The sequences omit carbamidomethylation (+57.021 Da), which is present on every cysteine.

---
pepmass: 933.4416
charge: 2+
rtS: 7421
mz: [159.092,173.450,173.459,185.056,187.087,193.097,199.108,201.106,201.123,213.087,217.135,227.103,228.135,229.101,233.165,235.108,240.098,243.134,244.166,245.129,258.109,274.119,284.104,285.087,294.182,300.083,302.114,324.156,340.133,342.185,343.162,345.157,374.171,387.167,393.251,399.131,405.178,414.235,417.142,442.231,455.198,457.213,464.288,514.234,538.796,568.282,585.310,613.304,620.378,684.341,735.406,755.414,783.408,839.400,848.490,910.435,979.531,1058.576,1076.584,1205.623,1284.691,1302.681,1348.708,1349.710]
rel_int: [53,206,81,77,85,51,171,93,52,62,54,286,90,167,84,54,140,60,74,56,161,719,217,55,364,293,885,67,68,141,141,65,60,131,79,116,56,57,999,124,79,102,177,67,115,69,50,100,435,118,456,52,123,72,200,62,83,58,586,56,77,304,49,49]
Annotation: 159.092: W immonium | 199.108: PE-CO internal | 201.106: PM-CO internal | 217.135: FP-CO internal | 227.103: PE internal | 228.135: GVA internal | 229.101: PM internal | 245.129: FP internal | 274.119: a2 | 284.104: b2-H2O | 294.182: y2 | 302.114: b2 | 324.156: PEP internal | 342.185: PML internal | 343.162: N(+0.98)GVA internal | 374.171: FPE internal | 393.251: y3 | 399.131: b3-H2O | 417.142: b3 | 455.198: PEPM internal | 457.213: PMLN(+0.98) internal | 464.288: y4 | 514.234: PMLN(+0.98)G internal | 538.796: y10(2+) | 568.282: PEPML internal | 613.304: PMLN(+0.98)GV internal | 620.378: y6 | 735.406: y7 | 848.490: y8 | 979.531: y9 | 1076.584: y10 | 1205.623: y11 | 1302.681: y12
Likeliest peptide: DWDFPEPMLN(+0.98)GVAVFK
Assignment confidence: 99%
Modified residues: deamidation on N10
Precursor mass error: -1.0 ppm
Explained intensity: 73%
Cleavages seen: 12 of 15
Source protein: MFS transporter (HMPREF0397_1482, D5RE47)
Organism: Fusobacterium nucleatum
Neutral mass: 1864.869 Da
Stretches of unproven order: D1-W2, G11-V12, F15-K16

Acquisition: Taxon: Fusobacterium nucleatum subsp. nucleatum ATCC 23726. Gel band excision with in-gel trypsin digestion, or reduction/alkylation, acetone precipitation, Lys-C/trypsin digestion of total protein; nanoLC-MS/MS on Orbitrap Fusion ETD with EASY-nLC 1000; MaxQuant label-free quantification. The sample: strain: ATCC 23726; material: cells; genome: NZ_CP028109.1. Digest: trypsin. Spectra from Orbitrap Fusion, fragmentation method HCD.